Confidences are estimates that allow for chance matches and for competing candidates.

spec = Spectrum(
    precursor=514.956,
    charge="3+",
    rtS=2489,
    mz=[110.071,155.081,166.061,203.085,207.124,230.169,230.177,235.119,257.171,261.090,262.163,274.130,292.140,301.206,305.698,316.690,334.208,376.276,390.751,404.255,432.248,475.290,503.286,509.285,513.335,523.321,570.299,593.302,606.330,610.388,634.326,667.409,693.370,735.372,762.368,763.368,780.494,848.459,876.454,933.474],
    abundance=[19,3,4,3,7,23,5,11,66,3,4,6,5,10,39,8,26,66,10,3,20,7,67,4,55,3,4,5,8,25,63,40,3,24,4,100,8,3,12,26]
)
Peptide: [TMT6plex]-AMAMELGPHK[TMT6plex] (99%)
PTMs: a TMT 6/10/11-plex tag on the N-terminus and a TMT 6/10/11-plex tag on K10
Elemental formula: C62[13C]8H117N15[15N]2O17S2
Theoretical neutral mass: 1541.8464 Da
Intensity explained: 94%
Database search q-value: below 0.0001
Protein match: Carbonyl reductase [NADPH] 2 (Cbr2, P08074)
Residues: 162-171
Observed mass: 1541.846 Da
Order not fixed by the main ion series: none
Assigned peaks: 110.071 Imm-H | 155.081 int(GP) | 203.085 int(MA) | 207.124 int(PH-CO) | 230.169 tag ion | 235.119 int(PH) | 257.171 y2++ | 261.090 int(ME) | 292.140 int(GPH) | 301.206 b1 | 305.698 y3++ | 334.208 y4++ | 376.276 y1 | 390.751 y5++ | 404.255 a2 | 432.248 b2 | 475.290 a3 | 503.286 b3 | 509.285 p-NH3+++ | 513.335 y2 | 606.330 a4 | 610.388 y3 | 634.326 b4 | 667.409 y4 | 735.372 a5 | 763.368 b5 | 780.494 y5 | 848.459 a6 | 876.454 b6 | 933.474 b7

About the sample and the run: Biological source: Mus musculus. Conditions of this sample: strain: C57BL/6N; sex: male and female mixed in TMT set. The digesting enzyme was trypsin. Fragmentation was carried out by HCD, with Orbitrap Exploris 240 as the instrument.